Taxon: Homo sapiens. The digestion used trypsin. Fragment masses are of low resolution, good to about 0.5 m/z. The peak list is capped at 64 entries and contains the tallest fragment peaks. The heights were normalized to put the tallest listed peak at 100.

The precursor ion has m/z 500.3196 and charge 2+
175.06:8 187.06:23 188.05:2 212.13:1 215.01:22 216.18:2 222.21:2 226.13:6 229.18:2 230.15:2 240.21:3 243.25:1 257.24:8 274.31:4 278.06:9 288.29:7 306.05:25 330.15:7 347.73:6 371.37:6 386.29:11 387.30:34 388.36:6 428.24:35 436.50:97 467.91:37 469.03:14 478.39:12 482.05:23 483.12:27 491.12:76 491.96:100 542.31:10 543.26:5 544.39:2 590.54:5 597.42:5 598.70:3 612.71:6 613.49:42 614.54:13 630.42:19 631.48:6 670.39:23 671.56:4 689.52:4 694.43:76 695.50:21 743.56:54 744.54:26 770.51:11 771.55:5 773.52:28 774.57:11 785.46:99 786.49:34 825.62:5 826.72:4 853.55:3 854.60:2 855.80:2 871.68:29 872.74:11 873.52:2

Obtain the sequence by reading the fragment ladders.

Precursor (2+) at m/z 500.3196: neutral mass 998.625 Da.

The y ladder begins at 19.018 (water plus a proton) and is read from the C-terminus:
y2 274.31: +255.29 = a mass that would fit R + V
y3 387.30: +112.99 = L/I
y5 630.42: +243.12 = a mass that would fit D + K/Q, or E + N, or G + W, or R + S
y6 743.56: +113.14 = L/I
y7 871.68: +128.12 = K/Q
Step from the final y ion to the whole peptide (MH+): 127.95 = K/Q

b series, read from the N-terminus, beginning at a proton (1.007):
b 613.49: +612.48 = an open gap
b 825.62: +212.13 = a mass that would fit D + P, or L/I + V
Spacing between the final b ion and MH+ minus water: 156.00 = R

From b 825.62, y 274.31 and the neutral mass: 99.29 = V

Partial sequence: (K/Q)(K/Q)L[243.12]LVR. Mass does not tell L from I, so L stands for either.

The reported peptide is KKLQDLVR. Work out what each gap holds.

QD weighs 243.086, for the gap of 243.12.
Total: 998.624 Da calculated, 998.625 Da from the precursor.

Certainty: fairly high, 85%
Alternative assignments: KKIQDIVR	very low, 10%
Fragment annotation (best match): 436.50 = y7++, 491.12 = p-H2O++, 743.56 = y6, 613.49 = b5, 387.30 = y3, 871.68 = y7, 744.54 = y6 M+1, 630.42 = y5, 614.54 = b5 M+1, 872.74 = y7 M+1, 631.48 = y5 M+1, 388.36 = y3 M+1, 825.62 = b7, 274.31 = y2, 240.21 = b2-NH3, 853.55 = y7-H2O